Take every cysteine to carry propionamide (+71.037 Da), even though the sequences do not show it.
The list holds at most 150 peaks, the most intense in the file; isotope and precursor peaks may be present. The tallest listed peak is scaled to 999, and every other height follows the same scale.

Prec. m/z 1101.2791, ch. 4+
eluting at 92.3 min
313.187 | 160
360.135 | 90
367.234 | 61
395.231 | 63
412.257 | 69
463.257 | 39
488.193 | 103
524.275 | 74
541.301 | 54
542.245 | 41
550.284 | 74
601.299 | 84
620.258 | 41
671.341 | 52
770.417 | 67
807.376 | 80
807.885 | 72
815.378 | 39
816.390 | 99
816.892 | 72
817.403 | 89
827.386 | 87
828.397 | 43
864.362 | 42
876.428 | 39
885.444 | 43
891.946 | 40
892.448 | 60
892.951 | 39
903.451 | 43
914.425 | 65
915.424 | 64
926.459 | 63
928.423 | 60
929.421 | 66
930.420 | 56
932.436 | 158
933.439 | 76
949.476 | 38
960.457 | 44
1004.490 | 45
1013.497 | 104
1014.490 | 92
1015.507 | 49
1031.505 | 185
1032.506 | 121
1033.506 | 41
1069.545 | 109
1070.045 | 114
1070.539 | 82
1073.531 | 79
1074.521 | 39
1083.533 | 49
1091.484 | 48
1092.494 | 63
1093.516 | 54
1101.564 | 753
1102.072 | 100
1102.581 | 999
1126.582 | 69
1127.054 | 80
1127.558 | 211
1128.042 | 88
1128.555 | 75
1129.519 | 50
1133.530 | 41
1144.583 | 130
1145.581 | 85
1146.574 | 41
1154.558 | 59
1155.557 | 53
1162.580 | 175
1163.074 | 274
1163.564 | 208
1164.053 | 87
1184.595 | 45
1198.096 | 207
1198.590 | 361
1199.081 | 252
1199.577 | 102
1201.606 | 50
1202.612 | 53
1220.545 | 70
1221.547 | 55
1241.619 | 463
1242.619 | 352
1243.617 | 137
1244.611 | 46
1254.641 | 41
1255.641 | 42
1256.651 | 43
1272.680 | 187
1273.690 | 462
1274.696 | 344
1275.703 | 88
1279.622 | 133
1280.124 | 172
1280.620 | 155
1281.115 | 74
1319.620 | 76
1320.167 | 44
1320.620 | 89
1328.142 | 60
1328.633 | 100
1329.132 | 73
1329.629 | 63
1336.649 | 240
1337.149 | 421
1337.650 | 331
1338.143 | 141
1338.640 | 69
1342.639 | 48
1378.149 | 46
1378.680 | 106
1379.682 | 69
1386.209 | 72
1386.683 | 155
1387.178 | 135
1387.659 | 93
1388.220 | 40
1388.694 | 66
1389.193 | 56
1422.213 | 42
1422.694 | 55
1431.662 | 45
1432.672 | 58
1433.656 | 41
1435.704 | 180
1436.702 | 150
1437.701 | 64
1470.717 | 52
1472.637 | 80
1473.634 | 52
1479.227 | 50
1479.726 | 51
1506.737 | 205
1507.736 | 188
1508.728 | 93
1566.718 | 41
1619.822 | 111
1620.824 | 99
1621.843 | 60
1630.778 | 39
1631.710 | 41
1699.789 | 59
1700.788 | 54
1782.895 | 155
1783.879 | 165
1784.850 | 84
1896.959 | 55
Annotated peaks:
y11 1241.619
y24 2+ iso1 1337.149
y22 2+ iso1 1198.590
y11 iso1 1242.619
y24 2+ iso2 1337.650
y21 2+ iso1 1163.074
y22 2+ iso2 1199.081
y24 2+ 1336.649
b10-NH3 1127.558
y22 2+ 1198.096
y14 1506.737
y14 iso1 1507.736
b9 1031.505
y13 1435.704
y21 2+ 1162.580
y23 2+ iso1 1280.124
b3 313.187
b8 932.436
y23 2+ iso2 1280.620
y16 1782.895
y13 iso1 1436.702
y24 2+ iso3 1338.143
y11 iso2 1243.617
y23 2+ 1279.622
b10 1144.583
b9 iso1 1032.506
y19 2+ iso1 1070.045
y15 1619.822
y19 2+ 1069.545
y12 1378.680
b9-H2O 1013.497
y22 2+ iso3 1199.577
y24-NH3 2+ iso1 1328.633
y15 iso1 1620.824
y14 iso2 1508.728
internal ACN 360.135
y7 827.386
b10 iso1 1145.581
y33-NH3 2+ 1784.850
y19 2+ iso2 1070.539
y20 2+ 1127.054
y9 1073.531
b8 iso1 933.439
b10-NH3 iso1 1128.555
y23 2+ iso3 1281.115
y5 550.284
b5-NH3 524.275
y24-NH3 2+ iso2 1329.132
b10-H2O 1126.582
y12 iso1 1379.682
b4 412.257
b8-H2O 914.425
y13 iso2 1437.701
b8-H2O iso1 915.424
b4-NH3 395.231
y24-NH3 2+ iso3 1329.629
y8 926.459
y24-NH3 2+ 1328.142
y16 2+ iso1 892.448
b5 541.301
b11 iso1 1202.612
b6-NH3 671.341
b11 1201.606
y11 iso3 1244.611
b11-NH3 1184.595
y7 iso1 828.397
b12-NH3 iso1 1256.651
b12-NH3 1255.641
b10 iso2 1146.574
b9 iso2 1033.506
b12-H2O 1254.641
y16 2+ 891.946
y4 463.257
y16 2+ iso2 892.951
Assignment: QALVEFEDVLGACNAVNYAADNQIYIAGHPAFVNYSTSQK (99%)
Matched intensity: 55%
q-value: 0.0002
Protein: Heterogeneous nuclear ribonucleoprotein L (HNRNPL, P14866)
Position in protein: 139-178
Protein's organism: Homo sapiens
Residues the ladder does not order: Q1-L3, F6-D8, A12-V16, N22-I24, P30-A31, N34-Y35, T37-K40

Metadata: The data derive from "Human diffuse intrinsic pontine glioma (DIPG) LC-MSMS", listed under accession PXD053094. Source species: Homo sapiens. Sample conditions: material: anti-Flag immunoprecipitate from whole-cell lysate; extract: Flag affinity pull-down, SDS-PAGE gel bands. Enzyme: trypsin. MS2 spectra: HCD, acquired on Q Exactive HF.